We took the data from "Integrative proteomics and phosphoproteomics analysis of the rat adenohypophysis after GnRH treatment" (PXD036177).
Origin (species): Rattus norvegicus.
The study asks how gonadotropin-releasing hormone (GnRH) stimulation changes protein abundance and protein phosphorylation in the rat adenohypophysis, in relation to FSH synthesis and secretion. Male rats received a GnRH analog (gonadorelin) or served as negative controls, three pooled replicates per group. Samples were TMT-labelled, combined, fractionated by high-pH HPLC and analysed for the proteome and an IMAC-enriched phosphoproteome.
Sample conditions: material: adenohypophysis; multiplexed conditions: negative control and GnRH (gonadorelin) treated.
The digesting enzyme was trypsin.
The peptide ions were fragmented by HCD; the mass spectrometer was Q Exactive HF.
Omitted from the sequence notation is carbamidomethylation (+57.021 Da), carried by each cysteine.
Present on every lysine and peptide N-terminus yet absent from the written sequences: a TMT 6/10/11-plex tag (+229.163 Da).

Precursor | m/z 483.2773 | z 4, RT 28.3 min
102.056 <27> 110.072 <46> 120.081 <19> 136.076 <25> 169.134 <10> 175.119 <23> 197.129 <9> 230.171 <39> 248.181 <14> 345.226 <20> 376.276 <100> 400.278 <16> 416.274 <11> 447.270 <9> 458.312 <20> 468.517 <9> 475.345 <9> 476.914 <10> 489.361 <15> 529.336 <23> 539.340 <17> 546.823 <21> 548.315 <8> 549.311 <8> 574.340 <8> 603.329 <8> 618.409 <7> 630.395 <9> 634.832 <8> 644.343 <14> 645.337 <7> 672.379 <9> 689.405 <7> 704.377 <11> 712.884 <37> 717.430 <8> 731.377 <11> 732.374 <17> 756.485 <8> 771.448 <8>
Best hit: QIATLHAQVTDM(ox)K
Certainty: highly likely
Mods: oxidation on M12
Elemental formula: C78[13C]8H146N20[15N]2O25S
Monoisotopic mass: 1929.0759 Da
Precursor mass error: +2.2 ppm
Backbone bonds with an ion: 5 of 12
Species: Rattus norvegicus
Residues whose order the peaks leave open: Q1-T4, A7-Q8, V9-M12
Labelled peaks: 376.28: y1; 644.34: y9++; 756.49: b5; 447.27: b6++; 546.82: b8++; 574.34: y3-CH4SO; 110.07: imm H; 230.17: whole tag